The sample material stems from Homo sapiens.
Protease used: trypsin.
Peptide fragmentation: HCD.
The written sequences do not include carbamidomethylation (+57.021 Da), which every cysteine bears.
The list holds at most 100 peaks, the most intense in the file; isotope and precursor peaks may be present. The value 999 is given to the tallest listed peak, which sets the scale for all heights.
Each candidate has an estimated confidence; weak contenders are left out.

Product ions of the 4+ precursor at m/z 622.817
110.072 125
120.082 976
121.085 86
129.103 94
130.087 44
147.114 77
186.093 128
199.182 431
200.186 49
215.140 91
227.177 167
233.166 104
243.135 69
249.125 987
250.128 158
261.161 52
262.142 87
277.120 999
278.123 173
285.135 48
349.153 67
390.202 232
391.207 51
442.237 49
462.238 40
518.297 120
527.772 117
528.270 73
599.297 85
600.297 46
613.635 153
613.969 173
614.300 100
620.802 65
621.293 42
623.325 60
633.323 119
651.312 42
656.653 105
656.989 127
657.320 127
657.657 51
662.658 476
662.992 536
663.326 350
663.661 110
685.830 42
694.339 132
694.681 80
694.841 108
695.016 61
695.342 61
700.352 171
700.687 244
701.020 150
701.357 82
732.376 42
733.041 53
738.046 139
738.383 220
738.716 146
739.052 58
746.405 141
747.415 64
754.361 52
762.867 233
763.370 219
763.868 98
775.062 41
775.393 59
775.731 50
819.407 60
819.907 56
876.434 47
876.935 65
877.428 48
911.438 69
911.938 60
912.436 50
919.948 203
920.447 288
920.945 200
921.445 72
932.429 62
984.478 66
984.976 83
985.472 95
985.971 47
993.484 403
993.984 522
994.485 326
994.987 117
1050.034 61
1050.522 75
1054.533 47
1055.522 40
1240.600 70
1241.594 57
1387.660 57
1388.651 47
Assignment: FELIFSNLHFADNGHLDQKDK [near certain]
Modifications: none; Calculated monoisotopic mass: 2487.2183 Da; Bonds covered: 16 of 20; Source protein: PiggyBac transposable element-derived protein 1 (PGBD1, Q96JS3); Organism: Homo sapiens
What each peak is: 147.114: y1+ | 262.142: y2+ | 518.297: y4+ | 633.323: y5+ | 746.405: y6+ | 442.237: y7++ | 1054.533: y9+ | 527.772: y9++ | 1240.600: y11+ | 620.802: y11++ | 1387.660: y12+ | 694.339: y12++ | 762.867: y13++ | 819.407: y14++ | 876.434: y15++ | 919.948: y16++ | 613.635: y16+++ | 993.484: y17++ | 662.658: y17+++ | 1050.034: y18++ | 700.352: y18+++ | 738.046: y19+++ | 277.120: b2+ | 390.202: b3+ | 129.103: y1-H2O+ | 130.087: y1-NH3+ | 462.238: y8-NH3++ | 685.830: y12-NH3++ | 754.361: y13-NH3++ | 911.438: y16-NH3++ | 984.478: y17-H2O++ | 249.125: a2+ | 199.182: internal-LI-CO | 215.140: internal-EL-CO | 227.177: internal-LI | 233.166: internal-IF-CO | 243.135: internal-EL | 261.161: internal-IF | 285.135: internal-HF | 349.153: internal-FSN | 110.072: imm H | 120.082: imm F | 121.085: imm F 13C | 200.186: internal-LI-CO 13C | 250.128: a2+ 13C | 278.123: b2+ 13C | 391.207: b3+ 13C | 528.270: y9++ 13C | 613.969: y16+++ 13C | 614.300: y16+++ 13C2 | 662.992: y17+++ 13C | 663.326: y17+++ 13C2 | 663.661: y17+++ 13C3 | 694.841: y12++ 13C | 695.342: y12++ 13C2 | 700.687: y18+++ 13C | 701.020: y18+++ 13C2 | 701.357: y18+++ 13C3 | 738.383: y19+++ 13C | 738.716: y19+++ 13C2 | 739.052: y19+++ 13C3 | 763.370: y13++ 13C | 763.868: y13++ 13C2 | 819.907: y14++ 13C | 876.935: y15++ 13C | 911.938: y16-NH3++ 13C | 912.436: y16-NH3++ 13C2 | 920.447: y16++ 13C | 920.945: y16++ 13C2 | 921.445: y16++ 13C3 | 984.976: y17-H2O++ 13C | 985.472: y17-H2O++ 13C2 | 985.971: y17-H2O++ 13C3 | 993.984: y17++ 13C | 994.485: y17++ 13C2 | 994.987: y17++ 13C3 | 1241.594: y11+ 13C